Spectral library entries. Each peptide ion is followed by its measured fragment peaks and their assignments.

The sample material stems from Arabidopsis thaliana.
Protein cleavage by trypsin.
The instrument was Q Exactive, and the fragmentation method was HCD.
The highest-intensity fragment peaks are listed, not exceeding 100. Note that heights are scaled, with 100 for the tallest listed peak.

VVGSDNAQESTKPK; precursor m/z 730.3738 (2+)
[
107.967 / 5
110.072 / 1
129.102 / 35 y1-H2O
145.061 / 2 int. GS
147.113 / 7 y1
157.096 / 1 int. VG
158.963 / 7
159.076 / 1
171.149 / 100 a2
199.144 / 45 b2
226.154 / 8 y2-H2O
230.150 / 2 int. TK
234.144 / 2
244.128 / 2 int. VGS
244.165 / 48 y2
256.165 / 9 b3
343.197 / 2 b4
359.155 / 2 int. VGSD
372.259 / 6 y3
374.129 / 2 int. GSDN
440.211 / 1 b5-H2O
444.209 / 1
445.166 / 4
458.225 / 2 b5
473.306 / 4 y4
501.766 / 2 y9 2+
521.161 / 1
527.209 / 2
544.236 / 1
555.233 / 1 b6-NH3
559.271 / 2 y10 2+
560.340 / 11 y5
602.790 / 7 y11 2+
613.250 / 1
617.487 / 2
622.295 / 5 y12-H2O 2+
622.794 / 9 y12-NH3 2+
626.285 / 3
631.303 / 49 y12 2+
644.296 / 1
661.284 / 2
671.833 / 2 y13-H2O 2+
672.330 / 7 y13-NH3 2+
680.838 / 24 y13 2+
685.238 / 2
685.832 / 2
689.384 / 13 y6
702.270 / 2
712.845 / 2
713.348 / 2
721.370 / 7 precursor-H2O 2+
721.859 / 8 precursor-NH3 2+
771.354 / 1 b8
800.417 / 6 y7-NH3
817.438 / 17 y7
854.467 / 2
888.479 / 12 y8
900.401 / 2 b9
1002.519 / 15 y9
1018.430 / 5
1100.518 / 2 y10-NH3
1117.542 / 14 y10
1204.562 / 5 y11
1243.580 / 6 y12-H2O
1244.566 / 9 y12-NH3
1261.601 / 69 y12
1360.650 / 2 y13
1361.677 / 2
]
Certainty: confident, 99%

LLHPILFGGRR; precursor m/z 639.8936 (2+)
[
101.071 / 4
102.055 / 8
110.072 / 100 immonium H
112.087 / 6 immonium R-NH3
116.071 / 2
120.081 / 8 immonium F
129.102 / 27
130.086 / 5
133.061 / 25
136.076 / 28
138.066 / 10
147.113 / 13
157.108 / 5 y1-H2O
157.133 / 4
173.128 / 2
175.119 / 64 y1
183.149 / 2
187.107 / 2
187.144 / 9
199.071 / 2
199.181 / 9 a2
201.123 / 4
215.139 / 2
226.082 / 7
226.118 / 2
227.066 / 2
227.176 / 2 b2
233.132 / 6
235.119 / 7 int. HP
244.092 / 12
251.150 / 5 int. LH
261.128 / 2
279.097 / 2
279.145 / 4
286.104 / 2
296.125 / 5
297.157 / 4
317.194 / 4
320.244 / 5
325.150 / 4
340.163 / 2
346.223 / 20 b3-H2O
348.165 / 4
348.203 / 2 int. LHP
364.234 / 96 b3
412.180 / 2
439.753 / 2
445.265 / 4 y4
448.761 / 2
449.769 / 2 y8-NH3 2+
458.280 / 43 y8 2+
508.792 / 2
509.292 / 11
517.803 / 13
518.299 / 17 y9-NH3 2+
526.809 / 63 y9 2+
550.779 / 5
560.320 / 2
561.843 / 2
574.369 / 2 b5
583.290 / 5
583.356 / 6 y10 2+
592.330 / 9 y5
612.413 / 2
622.377 / 2
630.359 / 2
630.895 / 11 precursor-H2O 2+
631.380 / 28 precursor-NH3 2+
687.459 / 2 b6
688.384 / 2 y6-NH3
699.422 / 2
705.419 / 9 y6
741.440 / 28
759.453 / 16
817.435 / 2
818.492 / 5 y7
846.431 / 8
855.517 / 7
863.062 / 5
863.367 / 4
863.562 / 9
873.524 / 5 b8-H2O
897.531 / 6
898.526 / 39 y8-NH3
903.472 / 2
915.551 / 80 y8
933.463 / 4
934.465 / 13
935.470 / 15
947.336 / 2
1017.575 / 2
1033.535 / 2
1034.544 / 4
1035.567 / 2 y9-NH3
1052.605 / 2 y9
1064.504 / 2
1076.677 / 2 a10
1104.666 / 17 b10
1122.681 / 5
1134.518 / 2
]
Certainty: confident, 99%

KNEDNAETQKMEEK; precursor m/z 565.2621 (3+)
[
119.081 / 3
129.103 / 100 y1-H2O
130.087 / 18 y1-NH3
147.113 / 26 y1
159.076 / 3
195.112 / 3
209.092 / 2
213.122 / 3
216.097 / 5 int. NE-CO
226.117 / 5 b2-NH3
230.076 / 3 int. DN
230.114 / 5 int. TQ
234.143 / 3
240.134 / 9
243.144 / 3 b2
244.093 / 7 int. NE
258.145 / 23 y2-H2O
261.089 / 3 int. ME
276.156 / 26 y2
320.922 / 3
332.669 / 3 y5 2+
341.108 / 2
359.116 / 3
366.183 / 5
372.186 / 2 b3
387.188 / 8 y3-H2O
389.180 / 3
401.722 / 4
405.199 / 7 y3
420.695 / 3
447.224 / 14 y7 2+
451.694 / 3 b8 2+
485.769 / 5
487.213 / 8 b4
500.213 / 3
500.288 / 3
502.738 / 3 y8-H2O 2+
518.224 / 4 y4-H2O
527.169 / 3
536.239 / 22 y4
544.196 / 4
547.259 / 3 y9 2+
547.573 / 3
553.585 / 5
553.915 / 11
559.261 / 6 precursor-H2O 3+
559.588 / 32 precursor-NH3 3+
575.438 / 3
584.230 / 9 b5-NH3
601.259 / 14 b5
602.250 / 3
604.282 / 8 y10 2+
618.288 / 5
636.279 / 3
638.238 / 3
645.288 / 5 b11 2+
646.309 / 3
654.276 / 3 b6-H2O
655.269 / 10 b6-NH3
661.798 / 6 y11 2+
664.334 / 19 y5
672.296 / 17 b6
676.288 / 2
701.295 / 4 b12-NH3 2+
709.815 / 8 b12 2+
717.303 / 3
717.808 / 4 y12-NH3 2+
726.320 / 12 y12 2+
747.334 / 5
765.321 / 3 b13-H2O 2+
765.818 / 4 b13-NH3 2+
766.322 / 5 b13-NH3 2+ isotope
766.809 / 2
767.283 / 2
774.349 / 7
774.833 / 15 y13-NH3 2+
775.350 / 12
783.342 / 28 y13 2+
784.331 / 11
788.820 / 3
792.392 / 9 y6
801.336 / 14 b7
802.314 / 5
802.441 / 3
875.423 / 3 y7-H2O
884.363 / 3
885.343 / 3
893.439 / 26 y7
902.383 / 5 b8
1004.457 / 3
1013.410 / 3 b9-NH3
1022.485 / 10 y8
1023.471 / 4
1030.444 / 8 b9
1047.447 / 4
1093.510 / 4 y9
1207.542 / 3
1290.536 / 3
1322.569 / 3
1323.580 / 3
]
Certainty: confident, 99%

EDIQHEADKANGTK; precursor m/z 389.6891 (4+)
[
110.072 / 22 immonium H
129.066 / 2
129.102 / 58 y1-H2O
130.086 / 19 y1-NH3
131.118 / 6
139.050 / 8
147.113 / 22 y1
149.045 / 5
155.081 / 7
155.118 / 3
167.055 / 12
173.092 / 2
176.082 / 2
181.061 / 37
183.113 / 6
199.071 / 21
201.123 / 33
209.056 / 3
220.118 / 3
221.103 / 17
223.063 / 32
224.063 / 6
225.043 / 6
226.118 / 9
227.066 / 24 b2-H2O
229.118 / 3
242.150 / 5
248.114 / 14
248.160 / 5 y2
249.098 / 37
249.122 / 2
266.125 / 2
267.108 / 9
276.939 / 5
294.144 / 12
299.061 / 18
301.169 / 7 y6-NH3 2+
305.182 / 13 y3
309.681 / 12 y6 2+
312.155 / 10
328.922 / 2
337.159 / 2
337.649 / 3
340.151 / 2 b3-H2O
345.505 / 2
345.839 / 4
354.911 / 8
355.069 / 25
357.512 / 17 y10 3+
367.195 / 7 y7 2+
370.884 / 3
372.674 / 2
373.164 / 5
378.140 / 12
381.679 / 3
382.176 / 4
382.517 / 3
382.848 / 3
393.708 / 2 y8-H2O 2+
394.195 / 49
394.525 / 100
402.197 / 8 y4-NH3
402.714 / 13 y8 2+
419.224 / 16 y4
420.213 / 5
426.214 / 13
432.217 / 2
437.893 / 6 y12 3+
438.225 / 6 y12 3+ isotope
441.221 / 2
449.178 / 5
453.173 / 2 int. HEAD
458.230 / 18 y9-H2O 2+
464.890 / 4
467.236 / 11 y9 2+
470.563 / 3
471.716 / 4
473.234 / 3 y5-NH3
476.237 / 6 y13 3+
490.262 / 31 y5
500.714 / 3
504.234 / 2
509.227 / 4
517.745 / 4
518.232 / 3
526.753 / 5
527.244 / 5
535.765 / 26 y10 2+
563.220 / 8
564.203 / 11
582.277 / 7
590.792 / 10 y11-H2O 2+
591.282 / 30 y11-NH3 2+
599.794 / 4 y11 2+
605.286 / 2
618.360 / 7 y6
733.385 / 4 y7
804.424 / 5 y8
805.417 / 2
933.466 / 4 y9
]
Certainty: confident, 99%

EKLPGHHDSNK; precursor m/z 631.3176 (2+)
[
107.967 / 14
110.071 / 4 immonium H
129.102 / 52 y1-H2O
144.062 / 16
147.112 / 4 y1
158.964 / 100
197.164 / 5
222.123 / 10
222.939 / 11
239.088 / 3
240.134 / 54 b2-H2O
258.145 / 29 b2
270.180 / 11
335.205 / 12
348.185 / 13 y3
353.218 / 26 b3-H2O
371.228 / 57 b3
422.941 / 3
437.199 / 3 y8-H2O 2+
440.897 / 3
440.953 / 4
446.204 / 15 y8 2+
463.215 / 10 y4
494.868 / 4
502.744 / 14 y9 2+
534.883 / 4
544.226 / 4 int. PGHHD
550.396 / 11
550.475 / 16
550.564 / 11
556.332 / 6
600.269 / 12 y5
613.306 / 3
613.811 / 4
622.314 / 25 precursor-H2O 2+
662.364 / 4 b6
794.354 / 5 y7
873.390 / 6 y8-H2O
874.383 / 8 y8-NH3
891.403 / 87 y8
1004.477 / 14 y9
]
Certainty: confident, 99%

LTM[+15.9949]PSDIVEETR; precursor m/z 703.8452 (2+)
[
101.071 / 9
102.055 / 3 immonium E
107.967 / 4
110.071 / 4
120.047 / 8
120.080 / 12
122.196 / 2
129.052 / 3
129.066 / 2
129.102 / 15
136.075 / 4
150.054 / 2
157.083 / 8
158.963 / 3
159.091 / 4
167.081 / 7
174.054 / 2
175.118 / 7 y1
181.096 / 3
187.143 / 7 a2
197.129 / 3 b2-H2O
202.082 / 3
214.052 / 7
215.138 / 10 b2
216.097 / 4
239.088 / 3
245.094 / 3 int. M[+15.9949]P
249.090 / 4 int. TM[+15.9949]
259.072 / 4
276.167 / 16 y2
280.165 / 4
344.161 / 8 b3-H2O
362.174 / 3 b3
405.209 / 7 y3
413.198 / 3 int. PSDI
430.147 / 2
447.157 / 2
523.258 / 12 y9 2+
534.248 / 10 y4
546.216 / 12
546.296 / 11
546.392 / 4
564.781 / 18 y10-CH4SO 2+
587.769 / 11 y10-H2O 2+
596.776 / 10 y10 2+
633.318 / 13 y5
671.853 / 6
672.345 / 4
746.393 / 11 y6
861.425 / 9 y7
948.453 / 11 y8
1027.498 / 4 y9-H2O
1045.512 / 100 y9
1046.331 / 3
]
Certainty: confident, 99%